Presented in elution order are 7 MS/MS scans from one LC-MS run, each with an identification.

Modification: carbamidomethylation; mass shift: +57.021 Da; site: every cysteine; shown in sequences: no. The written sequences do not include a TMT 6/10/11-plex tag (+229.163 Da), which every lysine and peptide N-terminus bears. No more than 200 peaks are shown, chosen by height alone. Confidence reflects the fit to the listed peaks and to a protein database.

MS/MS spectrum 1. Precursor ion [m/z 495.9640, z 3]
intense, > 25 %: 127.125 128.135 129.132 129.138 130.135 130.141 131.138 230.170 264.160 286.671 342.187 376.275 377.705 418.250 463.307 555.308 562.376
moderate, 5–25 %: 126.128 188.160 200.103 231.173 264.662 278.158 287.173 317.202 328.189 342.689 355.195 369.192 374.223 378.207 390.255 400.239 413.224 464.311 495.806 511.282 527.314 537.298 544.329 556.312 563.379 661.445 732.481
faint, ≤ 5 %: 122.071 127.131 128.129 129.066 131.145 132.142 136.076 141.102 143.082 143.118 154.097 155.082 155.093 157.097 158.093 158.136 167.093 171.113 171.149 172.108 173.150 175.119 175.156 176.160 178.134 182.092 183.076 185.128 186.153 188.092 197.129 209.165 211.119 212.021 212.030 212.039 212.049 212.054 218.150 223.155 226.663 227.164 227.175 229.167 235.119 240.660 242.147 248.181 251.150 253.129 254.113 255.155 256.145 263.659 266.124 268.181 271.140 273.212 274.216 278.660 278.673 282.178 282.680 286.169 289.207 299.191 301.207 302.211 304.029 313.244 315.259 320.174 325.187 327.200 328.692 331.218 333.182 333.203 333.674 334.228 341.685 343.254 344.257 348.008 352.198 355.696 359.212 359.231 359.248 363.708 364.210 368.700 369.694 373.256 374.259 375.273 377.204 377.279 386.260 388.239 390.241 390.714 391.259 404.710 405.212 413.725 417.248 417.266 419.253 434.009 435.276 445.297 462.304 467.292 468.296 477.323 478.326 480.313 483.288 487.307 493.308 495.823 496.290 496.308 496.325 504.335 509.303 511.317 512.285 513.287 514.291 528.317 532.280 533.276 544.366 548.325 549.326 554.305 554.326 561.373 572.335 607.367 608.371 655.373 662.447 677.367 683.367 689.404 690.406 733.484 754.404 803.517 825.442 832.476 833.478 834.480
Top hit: STHQAAVVSK
ID confidence: almost certain
Alternative assignments: none
Precursor error: -1.0 ppm
Explained peaks: 376.28 -> y1 | 463.31 -> y2 | 562.38 -> y3 | 661.45 -> y4 | 732.48 -> y5 | 803.52 -> y6 | 317.20 -> b1 | 418.25 -> b2 | 555.31 -> b3 | 278.16 -> b3(2+) | 683.37 -> b4 | 342.19 -> b4(2+) | 754.40 -> b5 | 377.71 -> b5(2+) | 825.44 -> b6 | 413.22 -> b6(2+) | 359.25 -> y1-17 | 445.30 -> y2-18 | 223.16 -> y2-18(2+) | 544.37 -> y3-18 | 400.24 -> b2-18 | 537.30 -> b3-18 | 333.18 -> b4-18(2+) | 333.67 -> b4-17(2+) | 368.70 -> b5-18(2+) | 369.19 -> b5-17(2+) | 404.71 -> b6-17(2+) | 289.21 -> a1 | 390.26 -> a2 | 527.31 -> a3 | 655.37 -> a4 | 143.08 -> internal-AA | 143.12 -> internal-AV-28 | 171.11 -> internal-AV | 172.11 -> internal-QA-28 | 200.10 -> internal-QA | 266.12 -> internal-HQ | 271.14 -> internal-QAA | 230.17 -> tag ion | 126.13 -> tag reporter | 127.13 -> tag reporter | 127.13 -> tag reporter | 128.13 -> tag reporter | 128.14 -> tag reporter | 129.13 -> tag reporter | 129.14 -> tag reporter | 130.14 -> tag reporter | 130.14 -> tag reporter | 131.14 -> tag reporter | 131.15 -> tag reporter | 132.14 -> tag reporter+i | 231.17 -> tag ion+i | 278.66 -> b3(2+)+i | 342.69 -> b4(2+)+i | 369.69 -> b5-17(2+)+i | 377.28 -> y1+i | 378.21 -> b5(2+)+i | 391.26 -> a2+i | 405.21 -> b6-17(2+)+i | 413.73 -> b6(2+)+i | 419.25 -> b2+i | 464.31 -> y2+i | 528.32 -> a3+i | 556.31 -> b3+i | 563.38 -> y3+i | 662.45 -> y4+i | 733.48 -> y5+i

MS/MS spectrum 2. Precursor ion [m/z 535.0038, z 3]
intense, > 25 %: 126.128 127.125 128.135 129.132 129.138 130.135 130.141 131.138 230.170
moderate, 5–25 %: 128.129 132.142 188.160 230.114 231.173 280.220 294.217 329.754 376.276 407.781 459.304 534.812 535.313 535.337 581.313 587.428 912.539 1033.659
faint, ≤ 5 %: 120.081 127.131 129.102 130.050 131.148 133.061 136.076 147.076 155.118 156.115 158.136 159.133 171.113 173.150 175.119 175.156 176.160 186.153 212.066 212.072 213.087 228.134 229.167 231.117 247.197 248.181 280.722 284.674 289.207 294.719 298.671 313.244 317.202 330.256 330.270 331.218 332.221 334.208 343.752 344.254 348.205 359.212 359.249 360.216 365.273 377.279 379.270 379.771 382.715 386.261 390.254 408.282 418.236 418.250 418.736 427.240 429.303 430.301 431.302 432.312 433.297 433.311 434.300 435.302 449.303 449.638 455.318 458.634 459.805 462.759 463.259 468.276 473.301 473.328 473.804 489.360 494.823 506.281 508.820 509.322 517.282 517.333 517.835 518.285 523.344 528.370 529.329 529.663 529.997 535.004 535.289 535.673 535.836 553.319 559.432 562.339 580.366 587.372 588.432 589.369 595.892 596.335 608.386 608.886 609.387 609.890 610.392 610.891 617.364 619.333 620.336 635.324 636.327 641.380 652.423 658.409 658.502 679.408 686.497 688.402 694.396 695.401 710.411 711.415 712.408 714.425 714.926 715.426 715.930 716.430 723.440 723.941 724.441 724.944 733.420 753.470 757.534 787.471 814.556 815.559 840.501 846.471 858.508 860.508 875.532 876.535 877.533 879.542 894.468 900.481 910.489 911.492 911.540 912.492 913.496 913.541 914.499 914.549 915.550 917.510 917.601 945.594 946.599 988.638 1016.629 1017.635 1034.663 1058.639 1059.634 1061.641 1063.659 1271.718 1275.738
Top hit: KVQMLWALR
ID confidence: highly likely
Alternative assignments: none
Precursor error: +3.1 ppm
Explained peaks: 175.12 -> y1 | 658.41 -> y5 | 917.51 -> y7 | 587.43 -> b1 | 294.22 -> b1(2+) | 686.50 -> b2 | 343.75 -> b2(2+) | 814.56 -> b3 | 407.78 -> b3(2+) | 945.59 -> b4 | 473.30 -> b4(2+) | 641.38 -> y5-17 | 900.48 -> y7-17 | 559.43 -> a1 | 658.50 -> a2 | 917.60 -> a4 | 529.33 -> precursor-17(3+) | 535.00 -> precursor(3+) | 230.17 -> tag ion | 126.13 -> tag reporter | 127.13 -> tag reporter | 127.13 -> tag reporter | 128.13 -> tag reporter | 128.14 -> tag reporter | 129.13 -> tag reporter | 129.14 -> tag reporter | 130.14 -> tag reporter | 130.14 -> tag reporter | 131.14 -> tag reporter | 131.15 -> tag reporter | 132.14 -> tag reporter+i | 231.17 -> tag ion+i | 294.72 -> b1(2+)+i | 344.25 -> b2(2+)+i | 408.28 -> b3(2+)+i | 473.80 -> b4(2+)+i | 529.66 -> precursor-17(3+)+i | 530.00 -> precursor-17(3+)+2i | 588.43 -> b1+i | 815.56 -> b3+i | 946.60 -> b4+i

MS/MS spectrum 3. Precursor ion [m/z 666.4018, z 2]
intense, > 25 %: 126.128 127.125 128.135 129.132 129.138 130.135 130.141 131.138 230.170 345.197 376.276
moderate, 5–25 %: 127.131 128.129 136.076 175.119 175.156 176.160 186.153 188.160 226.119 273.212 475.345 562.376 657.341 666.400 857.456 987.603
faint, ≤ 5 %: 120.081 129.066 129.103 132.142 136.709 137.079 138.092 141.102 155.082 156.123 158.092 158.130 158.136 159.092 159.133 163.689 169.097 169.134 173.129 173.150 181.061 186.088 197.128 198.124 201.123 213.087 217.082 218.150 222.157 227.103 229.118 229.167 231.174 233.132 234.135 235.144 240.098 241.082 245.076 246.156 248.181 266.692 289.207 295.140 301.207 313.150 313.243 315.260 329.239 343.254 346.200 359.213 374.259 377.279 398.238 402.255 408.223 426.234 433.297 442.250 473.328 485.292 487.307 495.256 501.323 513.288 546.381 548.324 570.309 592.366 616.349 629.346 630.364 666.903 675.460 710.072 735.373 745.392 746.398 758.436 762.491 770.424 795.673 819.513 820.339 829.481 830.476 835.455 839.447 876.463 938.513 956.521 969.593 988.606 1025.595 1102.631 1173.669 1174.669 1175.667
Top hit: DPAGSISVK
ID confidence: almost certain
Alternative assignments: none
Precursor error: +2.1 ppm
Explained peaks: 376.28 -> y1 | 475.35 -> y2 | 562.38 -> y3 | 675.46 -> y4 | 762.49 -> y5 | 819.51 -> y6 | 987.60 -> y8 | 345.20 -> b1 | 442.25 -> b2 | 513.29 -> b3 | 570.31 -> b4 | 657.34 -> b5 | 770.42 -> b6 | 857.46 -> b7 | 956.52 -> b8 | 969.59 -> y8-18 | 839.45 -> b7-18 | 938.51 -> b8-18 | 485.29 -> a3 | 629.35 -> a5 | 666.40 -> precursor(2+) | 226.12 -> internal-PAG | 313.15 -> internal-PAGS | 426.23 -> internal-PAGSI | 230.17 -> tag ion | 126.13 -> tag reporter | 127.13 -> tag reporter | 127.13 -> tag reporter | 128.13 -> tag reporter | 128.14 -> tag reporter | 129.13 -> tag reporter | 129.14 -> tag reporter | 130.14 -> tag reporter | 130.14 -> tag reporter | 131.14 -> tag reporter | 132.14 -> tag reporter+i | 231.17 -> tag ion+i | 346.20 -> b1+i | 377.28 -> y1+i | 666.90 -> precursor(2+)+i | 988.61 -> y8+i

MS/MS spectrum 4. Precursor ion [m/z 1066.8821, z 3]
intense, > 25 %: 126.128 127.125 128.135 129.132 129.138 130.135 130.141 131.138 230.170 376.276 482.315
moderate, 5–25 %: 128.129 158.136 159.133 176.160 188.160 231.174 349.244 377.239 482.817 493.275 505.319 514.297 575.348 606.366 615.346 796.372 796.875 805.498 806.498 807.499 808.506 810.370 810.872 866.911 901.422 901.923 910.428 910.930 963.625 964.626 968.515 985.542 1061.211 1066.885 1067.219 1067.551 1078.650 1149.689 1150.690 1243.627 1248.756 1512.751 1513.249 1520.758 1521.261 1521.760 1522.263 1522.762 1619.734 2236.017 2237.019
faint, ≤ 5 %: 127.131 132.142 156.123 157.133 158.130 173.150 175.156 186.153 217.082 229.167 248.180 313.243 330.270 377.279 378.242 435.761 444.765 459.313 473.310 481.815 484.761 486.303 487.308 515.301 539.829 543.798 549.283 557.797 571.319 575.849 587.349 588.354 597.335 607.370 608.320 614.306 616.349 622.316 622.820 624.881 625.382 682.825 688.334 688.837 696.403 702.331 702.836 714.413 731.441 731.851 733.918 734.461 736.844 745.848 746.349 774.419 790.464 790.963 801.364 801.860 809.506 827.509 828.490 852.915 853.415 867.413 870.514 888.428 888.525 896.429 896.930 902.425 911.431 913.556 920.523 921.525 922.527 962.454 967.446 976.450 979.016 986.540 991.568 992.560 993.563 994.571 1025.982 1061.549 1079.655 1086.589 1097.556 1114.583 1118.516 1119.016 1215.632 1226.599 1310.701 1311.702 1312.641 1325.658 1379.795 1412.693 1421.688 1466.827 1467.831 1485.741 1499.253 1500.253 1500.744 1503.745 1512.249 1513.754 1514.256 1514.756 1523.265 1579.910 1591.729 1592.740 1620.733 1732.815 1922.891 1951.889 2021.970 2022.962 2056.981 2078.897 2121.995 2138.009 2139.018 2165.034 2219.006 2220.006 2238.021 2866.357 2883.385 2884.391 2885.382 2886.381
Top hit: FHTVRDEECSELSMVADKTEK
ID confidence: almost certain
Alternative assignments: none
Precursor error: -1.9 ppm
Explained peaks: 376.28 -> y1 | 505.32 -> y2 | 606.37 -> y3 | 963.63 -> y4 | 482.32 -> y4(2+) | 1078.65 -> y5 | 539.83 -> y5(2+) | 1149.69 -> y6 | 575.35 -> y6(2+) | 1248.76 -> y7 | 624.88 -> y7(2+) | 1379.80 -> y8 | 1466.83 -> y9 | 733.92 -> y9(2+) | 1579.91 -> y10 | 790.46 -> y10(2+) | 377.24 -> b1 | 514.30 -> b2 | 615.35 -> b3 | 714.41 -> b4 | 870.51 -> b5 | 435.76 -> b5(2+) | 985.54 -> b6 | 493.28 -> b6(2+) | 1114.58 -> b7 | 557.80 -> b7(2+) | 1243.63 -> b8 | 622.32 -> b8(2+) | 702.33 -> b9(2+) | 745.85 -> b10(2+) | 1619.73 -> b11 | 810.37 -> b11(2+) | 1732.82 -> b12 | 866.91 -> b12(2+) | 910.43 -> b13(2+) | 2236.02 -> b17 | 1118.52 -> b17(2+) | 487.31 -> y2-18 | 588.35 -> y3-18 | 473.31 -> y4-18(2+) | 597.34 -> b3-18 | 696.40 -> b4-18 | 968.52 -> b6-17 | 484.76 -> b6-17(2+) | 1097.56 -> b7-17 | 549.28 -> b7-17(2+) | 1226.60 -> b8-17 | 736.84 -> b10-18(2+) | 801.36 -> b11-18(2+) | 801.86 -> b11-17(2+) | 901.42 -> b13-18(2+) | 2219.01 -> b17-17 | 349.24 -> a1 | 486.30 -> a2 | 587.35 -> a3 | 1086.59 -> a7 | 1215.63 -> a8 | 1591.73 -> a11 | 1061.21 -> precursor-17(3+) | 1066.89 -> precursor(3+) | 217.08 -> internal-SE | 459.31 -> internal-KT | 230.17 -> tag ion | 126.13 -> tag reporter | 127.13 -> tag reporter | 127.13 -> tag reporter | 128.13 -> tag reporter | 128.14 -> tag reporter | 129.13 -> tag reporter | 129.14 -> tag reporter | 130.14 -> tag reporter | 130.14 -> tag reporter | 131.14 -> tag reporter | 132.14 -> tag reporter+i | 231.17 -> tag ion+i | 377.28 -> y1+i | 378.24 -> b1+i | 482.82 -> y4(2+)+i | 515.30 -> b2+i | 575.85 -> y6(2+)+i | 607.37 -> y3+i | 616.35 -> b3+i | 622.82 -> b8(2+)+i | 702.84 -> b9(2+)+i | 746.35 -> b10(2+)+i | 790.96 -> y10(2+)+i | 810.87 -> b11(2+)+i | 867.41 -> b12(2+)+i | 901.92 -> b13-18(2+)+i | 902.43 -> b13-18(2+)+2i | 910.93 -> b13(2+)+i | 911.43 -> b13(2+)+2i | 964.63 -> y4+i | 986.54 -> b6+i | 1061.55 -> precursor-17(3+)+i | 1067.22 -> precursor(3+)+i | 1067.55 -> precursor(3+)+2i | 1079.66 -> y5+i | 1119.02 -> b17(2+)+i | 1150.69 -> y6+i | 1467.83 -> y9+i | 1592.74 -> a11+i | 1620.73 -> b11+i | 2220.01 -> b17-17+i | 2237.02 -> b17+i | 2238.02 -> b17+2i

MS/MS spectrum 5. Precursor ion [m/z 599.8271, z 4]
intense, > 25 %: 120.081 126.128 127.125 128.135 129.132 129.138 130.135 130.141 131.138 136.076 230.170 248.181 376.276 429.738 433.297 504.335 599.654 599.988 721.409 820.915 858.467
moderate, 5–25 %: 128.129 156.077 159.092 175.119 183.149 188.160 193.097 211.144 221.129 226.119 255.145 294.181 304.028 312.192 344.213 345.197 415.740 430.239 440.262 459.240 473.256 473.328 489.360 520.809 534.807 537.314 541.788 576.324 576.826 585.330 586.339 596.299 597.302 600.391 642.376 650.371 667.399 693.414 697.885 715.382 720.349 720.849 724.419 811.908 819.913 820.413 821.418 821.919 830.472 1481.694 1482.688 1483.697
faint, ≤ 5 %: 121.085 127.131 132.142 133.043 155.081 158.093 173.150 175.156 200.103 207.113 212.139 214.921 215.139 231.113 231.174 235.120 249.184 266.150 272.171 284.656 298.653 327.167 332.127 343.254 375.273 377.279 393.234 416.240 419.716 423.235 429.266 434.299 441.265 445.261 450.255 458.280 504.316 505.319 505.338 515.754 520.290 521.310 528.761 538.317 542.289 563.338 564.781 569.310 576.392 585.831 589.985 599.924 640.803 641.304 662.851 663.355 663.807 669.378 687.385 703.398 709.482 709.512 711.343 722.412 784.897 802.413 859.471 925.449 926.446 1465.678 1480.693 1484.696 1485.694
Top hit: YGLSAHPITPQMFGYAGK
ID confidence: almost certain
Alternative assignments: none
Precursor error: +1.2 ppm
Explained peaks: 376.28 -> y1 | 433.30 -> y2 | 504.34 -> y3 | 667.40 -> y4 | 724.42 -> y5 | 459.24 -> y15(4+) | 393.23 -> b1 | 450.26 -> b2 | 563.34 -> b3 | 650.37 -> b4 | 721.41 -> b5 | 858.47 -> b6 | 429.74 -> b6(2+) | 534.81 -> b8(2+) | 585.33 -> b9(2+) | 697.89 -> b11(2+) | 703.40 -> b5-18 | 576.32 -> b9-18(2+) | 693.41 -> a5 | 830.47 -> a6 | 183.15 -> internal-PI-28 | 211.14 -> internal-PI | 215.14 -> internal-IT | 226.12 -> internal-PQ | 235.12 -> internal-HP | 294.18 -> internal-PIT-18 | 312.19 -> internal-PIT | 327.17 -> internal-TPQ | 120.08 -> F immonium | 136.08 -> Y immonium | 230.17 -> tag ion | 126.13 -> tag reporter | 127.13 -> tag reporter | 127.13 -> tag reporter | 128.13 -> tag reporter | 128.14 -> tag reporter | 129.13 -> tag reporter | 129.14 -> tag reporter | 130.14 -> tag reporter | 130.14 -> tag reporter | 131.14 -> tag reporter | 121.09 -> F immonium+i | 132.14 -> tag reporter+i | 231.17 -> tag ion+i | 377.28 -> y1+i | 430.24 -> b6(2+)+i | 434.30 -> y2+i | 505.34 -> y3+i | 576.83 -> b9-18(2+)+i | 585.83 -> b9(2+)+i | 722.41 -> b5+i | 859.47 -> b6+i

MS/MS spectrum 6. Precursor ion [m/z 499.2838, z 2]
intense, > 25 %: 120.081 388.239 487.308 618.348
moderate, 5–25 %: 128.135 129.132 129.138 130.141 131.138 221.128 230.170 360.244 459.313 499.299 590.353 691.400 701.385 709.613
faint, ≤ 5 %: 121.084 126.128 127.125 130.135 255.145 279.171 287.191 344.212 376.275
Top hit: GTVMTFL
ID confidence: almost certain
Alternative assignments: none
Precursor error: +1.4 ppm
Explained peaks: 279.17 -> y2 | 287.19 -> b1 | 388.24 -> b2 | 487.31 -> b3 | 618.35 -> b4 | 701.39 -> b5-18 | 360.24 -> a2 | 459.31 -> a3 | 590.35 -> a4 | 120.08 -> F immonium | 230.17 -> tag ion | 126.13 -> tag reporter | 127.13 -> tag reporter | 128.14 -> tag reporter | 129.13 -> tag reporter | 129.14 -> tag reporter | 130.14 -> tag reporter | 130.14 -> tag reporter | 131.14 -> tag reporter | 121.08 -> F immonium+i

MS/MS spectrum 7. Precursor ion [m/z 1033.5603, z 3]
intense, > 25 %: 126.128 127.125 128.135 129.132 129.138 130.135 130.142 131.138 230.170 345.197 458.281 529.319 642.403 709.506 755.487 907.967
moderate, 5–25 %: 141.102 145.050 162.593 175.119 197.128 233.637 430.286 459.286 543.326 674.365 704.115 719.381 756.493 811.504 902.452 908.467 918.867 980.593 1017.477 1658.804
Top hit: DLAILLGMLDPVEKDDNNMPVTAR
ID confidence: highly likely
Alternative assignments: none
Precursor error: +1.1 ppm
Explained peaks: 175.12 -> y1 | 543.33 -> y5 | 674.37 -> y6 | 902.45 -> y8 | 1017.48 -> y9 | 907.97 -> y14(2+) | 345.20 -> b1 | 458.28 -> b2 | 529.32 -> b3 | 642.40 -> b4 | 755.49 -> b5 | 430.29 -> a2 | 197.13 -> internal-PV | 230.17 -> tag ion | 126.13 -> tag reporter | 127.13 -> tag reporter | 128.14 -> tag reporter | 129.13 -> tag reporter | 129.14 -> tag reporter | 130.14 -> tag reporter | 130.14 -> tag reporter | 131.14 -> tag reporter | 459.29 -> b2+i | 756.49 -> b5+i | 908.47 -> y14(2+)+i

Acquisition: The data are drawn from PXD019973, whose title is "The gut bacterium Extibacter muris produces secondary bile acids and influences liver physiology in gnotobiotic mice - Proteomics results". The sample material stems from Mus musculus. The sample: material: liver. Digest: trypsin. Source instrument: Q Exactive HF.